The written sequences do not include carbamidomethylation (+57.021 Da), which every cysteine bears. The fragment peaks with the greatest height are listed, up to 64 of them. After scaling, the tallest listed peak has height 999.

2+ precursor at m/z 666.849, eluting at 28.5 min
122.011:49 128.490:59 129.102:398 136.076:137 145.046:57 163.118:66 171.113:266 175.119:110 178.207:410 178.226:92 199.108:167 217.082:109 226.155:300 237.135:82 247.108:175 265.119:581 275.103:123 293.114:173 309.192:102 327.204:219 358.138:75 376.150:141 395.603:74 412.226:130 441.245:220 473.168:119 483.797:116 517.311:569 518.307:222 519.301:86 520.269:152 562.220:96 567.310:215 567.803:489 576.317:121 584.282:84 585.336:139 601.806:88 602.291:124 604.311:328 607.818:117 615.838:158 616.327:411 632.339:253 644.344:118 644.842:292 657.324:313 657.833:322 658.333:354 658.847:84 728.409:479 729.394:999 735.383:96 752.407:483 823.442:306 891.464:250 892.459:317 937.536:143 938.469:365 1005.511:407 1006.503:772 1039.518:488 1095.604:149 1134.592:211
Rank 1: TPKNYPN(deam)AGLTR
Confidence in the match: very strong, 99%
Modified residues: deamidation on N7; Calculated monoisotopic mass: 1331.6834 Da; Matched intensity: 48%; Residues the ladder does not order: A8-T11
Interpreted peaks:
122.011 49 ?
128.490 59 ?
129.102 398 ?
136.076 137 immonium Y
145.046 57 ?
163.118 66 ?
171.113 266 a2
175.119 110 y1
178.207 410 ?
178.226 92 ?
199.108 167 b2
217.082 109 ?
226.155 300 internal-PK
237.135 82 ?
247.108 175 ?
265.119 581 ?
275.103 123 ?
293.114 173 ?
309.192 102 b3-H2O
327.204 219 b3
358.138 75 ?
376.150 141 internal-YPN(deam)
395.603 74 ?
412.226 130 ?
441.245 220 b4
473.168 119 ?
483.797 116 ?
517.311 569 y5
518.307 222 ?
519.301 86 ?
520.269 152 b10-H2O++
562.220 96 ?
567.310 215 ?
567.803 489 y10++
576.317 121 a5
584.282 84 ?
585.336 139 ?
601.806 88 ?
602.291 124 ?
604.311 328 b5
607.818 117 y11-NH3++
615.838 158 ?
616.327 411 y11++
632.339 253 y6
644.344 118 ?
644.842 292 ?
657.324 313 ?
657.833 322 ?
658.333 354 parent-NH3++
658.847 84 ?
728.409 479 ?
729.394 999 y7
735.383 96 ?
752.407 483 ?
823.442 306 ?
891.464 250 ?
892.459 317 y8
937.536 143 ?
938.469 365 ?
1005.511 407 ?
1006.503 772 y9
1039.518 488 b10-H2O
1095.604 149 ?
1134.592 211 y10

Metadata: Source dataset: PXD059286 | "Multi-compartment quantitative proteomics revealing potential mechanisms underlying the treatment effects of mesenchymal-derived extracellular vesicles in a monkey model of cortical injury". This one is from Macaca mulatta. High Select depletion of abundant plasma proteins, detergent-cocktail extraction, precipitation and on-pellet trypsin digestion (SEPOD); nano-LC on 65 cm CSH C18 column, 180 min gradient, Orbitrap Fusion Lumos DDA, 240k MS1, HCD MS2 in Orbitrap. The protease used was trypsin. The instrument was Orbitrap Fusion Lumos, and the fragmentation method was HCD.